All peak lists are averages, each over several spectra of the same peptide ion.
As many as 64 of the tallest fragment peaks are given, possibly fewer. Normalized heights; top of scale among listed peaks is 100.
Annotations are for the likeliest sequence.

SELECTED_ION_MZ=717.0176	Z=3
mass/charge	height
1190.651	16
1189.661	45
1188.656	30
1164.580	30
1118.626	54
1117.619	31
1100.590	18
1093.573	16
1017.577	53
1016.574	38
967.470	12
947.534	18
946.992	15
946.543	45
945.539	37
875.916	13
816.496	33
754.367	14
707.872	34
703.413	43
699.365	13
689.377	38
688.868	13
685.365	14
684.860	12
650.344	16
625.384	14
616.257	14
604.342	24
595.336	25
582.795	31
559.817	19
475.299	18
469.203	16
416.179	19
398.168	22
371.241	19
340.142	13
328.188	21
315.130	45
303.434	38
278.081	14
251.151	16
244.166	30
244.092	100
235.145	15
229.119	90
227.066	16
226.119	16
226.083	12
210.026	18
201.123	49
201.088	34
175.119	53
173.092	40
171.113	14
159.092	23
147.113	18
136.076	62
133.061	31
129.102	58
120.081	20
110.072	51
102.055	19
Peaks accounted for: Imm-E at 102.055, Imm-Y at 136.076, Imm-W at 159.092, y1+ at 175.119, a2+ at 201.123, b2+ at 229.119, b3+ at 328.188, y10++ at 582.795, y6-CH4SO+ at 625.384, y6+ at 689.377, y13++ at 754.367, y15++ at 875.916, y10-CH4SO+ at 1100.590, y10+ at 1164.580
Plausible peptides:
#1 VEVAGWVEDPNTYPM(ox)AAKR | 0.90
Calculated monoisotopic mass: 2148.0310 Da | Bonds covered: 7 of 18 | Order not fixed by the main ion series: V1-E2, G5-W6, V7-D9, P10-Y13, P14-K18

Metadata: The sample was taken from Escherichia coli. The spectra were recorded with HCD fragmentation.